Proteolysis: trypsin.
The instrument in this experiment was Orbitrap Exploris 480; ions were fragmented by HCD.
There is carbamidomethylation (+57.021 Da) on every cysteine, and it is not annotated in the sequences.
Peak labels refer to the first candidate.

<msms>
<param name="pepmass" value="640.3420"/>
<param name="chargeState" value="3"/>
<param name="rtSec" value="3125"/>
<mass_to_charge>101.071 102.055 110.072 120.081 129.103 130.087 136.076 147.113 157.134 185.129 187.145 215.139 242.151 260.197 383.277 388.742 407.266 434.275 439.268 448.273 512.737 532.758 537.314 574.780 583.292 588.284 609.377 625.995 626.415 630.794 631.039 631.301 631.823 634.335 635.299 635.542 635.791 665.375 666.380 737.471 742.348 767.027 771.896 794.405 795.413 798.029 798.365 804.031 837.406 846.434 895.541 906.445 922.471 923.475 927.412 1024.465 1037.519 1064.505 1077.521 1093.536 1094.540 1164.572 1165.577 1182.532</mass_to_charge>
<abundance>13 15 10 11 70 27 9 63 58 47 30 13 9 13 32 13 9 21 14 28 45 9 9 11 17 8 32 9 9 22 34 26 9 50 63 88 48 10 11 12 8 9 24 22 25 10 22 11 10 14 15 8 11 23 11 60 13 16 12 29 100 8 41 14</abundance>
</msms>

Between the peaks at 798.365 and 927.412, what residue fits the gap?
The spacing comes out at 129.047. That corresponds to glutamate (E), residue mass 129.043.

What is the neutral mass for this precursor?
1918.004 Da, calculated as (m/z − 1.00728) × 3.

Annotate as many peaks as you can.
- y1-H2O, 129.103
- y1, 147.113
- y5, 635.299
- y8, 1024.465
- prec-H2O+++, 634.335
- y8++, 512.737
- b5, 609.377
- b3, 383.277
- b8++, 448.273
- y1-NH3, 130.087
- b13++, 771.896
- y6, 798.365
- b8, 895.541
- E immonium, 102.055
- y10, 1182.532
- b8-H2O++, 439.268
- b7-H2O++, 388.742
- b6, 737.471
- y7, 927.412
- b14++, 837.406
- Y immonium, 136.076

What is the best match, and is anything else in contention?
RLLPEKGTPEYEEMVK
Confidence: 90%

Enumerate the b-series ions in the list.
b3, b5, b6, b8, b13 and b14.

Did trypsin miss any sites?
2 missed: after R1 and K6.